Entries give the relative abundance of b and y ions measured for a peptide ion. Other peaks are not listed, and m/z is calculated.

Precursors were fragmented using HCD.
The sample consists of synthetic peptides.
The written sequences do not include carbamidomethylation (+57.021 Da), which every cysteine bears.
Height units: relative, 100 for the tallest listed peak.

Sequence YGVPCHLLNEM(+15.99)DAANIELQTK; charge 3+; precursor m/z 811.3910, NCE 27
147.113 8 y1
221.092 100 b2
248.160 25 y2
320.160 38 b3
376.219 22 y3
417.213 2 b4
423.240 2 y7^2
489.303 30 y4
527.761 4 b9^2
592.282 13 b10^2
618.346 64 y5
625.308 9 y11^2
665.800 9 b11^2
689.830 4 y12^2
714.303 10 b6
723.313 28 b12^2
731.430 37 y6
746.851 4 y13^2
758.832 16 b13^2
794.350 10 b14^2
803.393 7 y14^2
827.387 11 b7
845.473 70 y7
851.372 7 b15^2
907.914 9 b16^2
916.510 76 y8
928.465 9 y16^2
940.471 25 b8
972.435 3 b17^2
987.547 28 y9
1008.480 3 y17^2
1028.977 2 b18^2
1054.514 16 b9
1057.006 99 y18^2
1102.574 36 y10
1106.541 3 y19^2
1135.051 6 y20^2
1143.530 2 b20^2
1183.556 12 b10
1249.609 9 y11
1330.592 2 b11
1378.652 4 y12
1492.695 4 y13
1587.693 3 b14
1605.779 2 y14

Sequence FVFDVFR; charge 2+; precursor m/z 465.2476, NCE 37
175.119 49 y1
247.144 23 b2
322.187 12 y2
421.256 100 y3
509.239 1 b4
536.283 33 y4
683.351 98 y5
782.420 13 y6

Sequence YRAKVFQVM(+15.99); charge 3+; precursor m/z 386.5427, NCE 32
166.053 100 y1
260.156 7 b4^2
265.122 8 y2
309.690 22 b5^2
320.172 29 b2
383.224 16 b6^2
391.209 21 b3
447.253 6 b7^2
496.787 3 b8^2
519.304 75 b4
618.372 18 b5
765.441 6 b6
893.499 6 b7

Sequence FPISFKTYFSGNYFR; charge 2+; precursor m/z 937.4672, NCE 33
175.119 19 y1
245.128 63 b2
322.187 4 y2
358.213 13 b3
445.245 30 b4
592.313 3 b5
641.814 9 y10^2
656.315 13 y5
715.349 3 y11^2
720.408 11 b6
743.347 27 y6
758.865 13 y12^2
815.407 2 y13^2
821.456 3 b7
863.933 26 y14^2
890.416 42 y7
1053.479 49 y8
1154.526 100 y9
1282.621 43 y10
1429.690 22 y11
1516.722 31 y12
1629.806 11 y13

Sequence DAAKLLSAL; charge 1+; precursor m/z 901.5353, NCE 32
258.108 18 b3
386.203 37 b4
499.287 100 b5
612.372 64 b6
644.434 14 y6
699.404 22 b7
770.441 20 b8

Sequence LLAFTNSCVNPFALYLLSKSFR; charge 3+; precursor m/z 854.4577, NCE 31
175.119 17 y1
227.175 100 b2
298.213 60 b3
322.187 5 y2
409.219 18 y3
445.281 7 b4
507.293 7 y8^2
537.314 12 y4
563.835 5 y9^2
624.346 35 y5
721.414 34 y12^2
737.430 28 y6
778.435 27 y13^2
827.969 24 y14^2
850.515 25 y7
907.985 25 y15^2
951.501 41 y16^2
1006.503 5 b9
1008.522 40 y17^2
1013.578 33 y8
1059.046 46 y18^2
1120.546 9 b10
1126.662 24 y9
1132.580 23 y19^2
1168.099 18 y20^2
1197.699 17 y10
1344.767 8 y11
1441.820 41 y12
1555.863 18 y13
1654.932 5 y14

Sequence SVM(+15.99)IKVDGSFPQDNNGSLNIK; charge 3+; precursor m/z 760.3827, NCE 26
147.113 5 y1
187.108 3 b2
260.197 3 y2
334.143 7 b3
374.240 4 y3
447.227 3 b4
467.239 1 b9^2
487.324 2 y4
540.773 1 b10^2
551.778 2 y10^2
574.356 2 y5
575.322 1 b5
600.304 100 y11^2
631.377 7 y6
673.839 6 y12^2
674.391 2 b6
745.420 5 y7
767.864 1 b14^2
789.417 2 b7
824.885 1 b15^2
846.439 1 b8
859.463 7 y8
896.912 1 b17^2
916.961 1 y17^2
933.471 8 b9
973.503 2 y18^2
974.490 17 y9
1010.476 1 b19^2
1047.020 5 y19^2
1067.018 1 b20^2
1080.539 18 b10
1102.549 6 y10
1199.601 16 y11
1305.651 1 b12
1420.678 1 b13

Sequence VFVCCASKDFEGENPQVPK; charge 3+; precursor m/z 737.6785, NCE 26
147.113 11 y1
244.166 85 y2
247.144 81 b2
284.676 5 y5^2
343.234 14 y3
346.213 13 b3
534.236 12 b9^2
568.345 29 y5
607.770 5 b10^2
672.292 5 b11^2
682.388 18 y6
694.346 5 y12^2
773.381 25 y14^2
822.345 11 b14^2
853.396 29 y15^2
868.452 49 y8
933.411 84 y16^2
982.946 100 y17^2
984.435 10 b17^2
997.495 22 y9
1056.480 16 y18^2
1067.465 18 b9
1144.563 5 y10
1214.533 9 b10
1259.590 6 y11
1387.685 7 y12
1529.640 5 b13
1643.683 6 b14